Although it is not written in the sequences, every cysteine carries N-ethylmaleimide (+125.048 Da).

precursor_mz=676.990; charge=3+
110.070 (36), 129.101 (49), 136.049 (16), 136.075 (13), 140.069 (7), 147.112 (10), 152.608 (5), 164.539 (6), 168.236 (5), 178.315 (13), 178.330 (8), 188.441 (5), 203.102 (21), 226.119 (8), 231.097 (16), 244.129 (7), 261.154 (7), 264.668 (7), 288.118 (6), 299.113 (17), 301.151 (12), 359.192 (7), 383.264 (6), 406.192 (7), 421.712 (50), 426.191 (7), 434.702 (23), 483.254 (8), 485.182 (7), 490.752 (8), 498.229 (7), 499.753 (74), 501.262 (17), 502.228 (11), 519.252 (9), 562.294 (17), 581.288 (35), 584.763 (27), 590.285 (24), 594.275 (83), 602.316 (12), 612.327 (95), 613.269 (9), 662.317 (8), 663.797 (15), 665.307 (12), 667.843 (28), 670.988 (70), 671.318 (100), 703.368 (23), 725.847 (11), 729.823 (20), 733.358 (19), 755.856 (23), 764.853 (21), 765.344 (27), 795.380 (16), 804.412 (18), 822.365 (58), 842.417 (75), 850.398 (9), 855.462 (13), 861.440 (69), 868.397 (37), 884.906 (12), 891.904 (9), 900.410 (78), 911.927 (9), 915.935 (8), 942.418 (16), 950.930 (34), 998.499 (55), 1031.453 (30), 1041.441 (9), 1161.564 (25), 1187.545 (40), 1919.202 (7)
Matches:
1. KGDTVT[-18.0106]M[+15.9949]HYHGTLASNGNK (about even)
2. KGDTVT[-18.0106]MH[+15.9949]YHGTLASNGNK (less likely)
The doubt is over which residue is modified.
Measured neutral mass: 2027.948 Da
Interpreted peaks (best match):
110.070  immonium H
129.101  y1-H2O
136.075  immonium Y
147.112  y1
244.129  y2-NH3
261.154  y2
301.151  b3
426.191  b8-NH3²⁺
434.702  b8²⁺
483.254  b5-H2O
490.752  y10-H2O²⁺
499.753  y10²⁺
501.262  b5
502.228  y5-NH3
519.252  y5
581.288  y11²⁺
584.763  b10²⁺
590.285  y6
613.269  b11²⁺
663.797  b12²⁺
670.988  precursor-H2O³⁺
671.318  precursor-NH3³⁺
703.368  y7
755.856  b14²⁺
764.853  y14²⁺
804.412  y8
861.440  y9
868.397  b8
884.906  b17²⁺
942.418  y18-NH3²⁺
950.930  y18²⁺
998.499  y10
1031.453  b9
1161.564  y11

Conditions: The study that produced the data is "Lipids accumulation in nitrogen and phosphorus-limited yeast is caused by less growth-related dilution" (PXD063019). The study covers Yarrowia lipolytica and Rhodotorula toruloides. Conditions of this sample: strain: IFO0880; material: cells; method: label-free data-dependent acquisition, Orbitrap Fusion Lumos. The enzyme used for digestion was trypsin. Precursors were fragmented using HCD.